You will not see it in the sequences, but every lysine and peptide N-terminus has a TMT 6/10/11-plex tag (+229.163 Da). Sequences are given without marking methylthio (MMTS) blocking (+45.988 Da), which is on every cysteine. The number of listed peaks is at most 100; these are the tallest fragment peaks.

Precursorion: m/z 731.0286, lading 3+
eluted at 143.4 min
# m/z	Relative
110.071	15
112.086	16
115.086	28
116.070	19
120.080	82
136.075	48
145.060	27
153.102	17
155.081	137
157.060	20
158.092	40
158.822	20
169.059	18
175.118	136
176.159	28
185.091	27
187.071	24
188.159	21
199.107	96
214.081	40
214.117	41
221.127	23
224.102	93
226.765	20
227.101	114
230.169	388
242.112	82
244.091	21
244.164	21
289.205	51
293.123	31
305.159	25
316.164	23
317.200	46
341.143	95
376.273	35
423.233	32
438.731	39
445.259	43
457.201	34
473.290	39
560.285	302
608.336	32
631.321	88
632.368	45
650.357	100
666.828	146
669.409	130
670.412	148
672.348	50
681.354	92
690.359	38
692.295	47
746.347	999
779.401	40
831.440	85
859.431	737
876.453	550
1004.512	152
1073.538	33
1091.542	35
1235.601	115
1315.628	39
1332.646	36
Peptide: SQDADLPGSSGAPENLTFR
Certainty: firm
Runners-up: none close
Chemical formula: C90[13C]4H148N25[15N]O34 | Calculated mass: 2190.0756 Da | Mass error: -5.3 ppm | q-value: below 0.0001 | Neutral mass: 2190.064 Da | Order not fixed by the main ion series: G8-S9, G11-A12, N15-L16, T17-F18
Identified fragments: immonium R-NH3 at 112.09 | immonium F at 120.08 | internal GS at 145.06 | internal PG at 155.08 | y1-NH3+ at 158.09 | y1+ at 175.12 | internal DA at 187.07 | internal PE-CO at 199.11 | internal PGS-H2O at 224.10 | internal PE at 227.10 | whole tag at 230.17 | internal PGS at 242.11 | internal QD at 244.09 | a1+ at 289.21 | y2-NH3+ at 305.16 | b1+ at 317.20 | internal PEN at 341.14 | y3+ at 423.23 | y7++ at 438.73 | b2+ at 445.26 | internal PGSSGA at 457.20 | b3+ at 560.29 | b4+ at 631.32 | y5+ at 650.36 | y13++ at 666.83 | b5+ at 746.35 | y6+ at 779.40 | a6+ at 831.44 | b6+ at 859.43 | y7+ at 876.45 | y9+ at 1004.51 | y10-H2O+ at 1073.54 | y10+ at 1091.54 | y12+ at 1235.60 | b12+ at 1315.63 | y13+ at 1332.65

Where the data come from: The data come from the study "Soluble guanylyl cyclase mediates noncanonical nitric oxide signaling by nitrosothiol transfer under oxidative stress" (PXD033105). Species in the dataset: Mus musculus and Rattus norvegicus. The enzyme used for digestion was trypsin. The mass spectrometer used for acquisition was Q Exactive HF.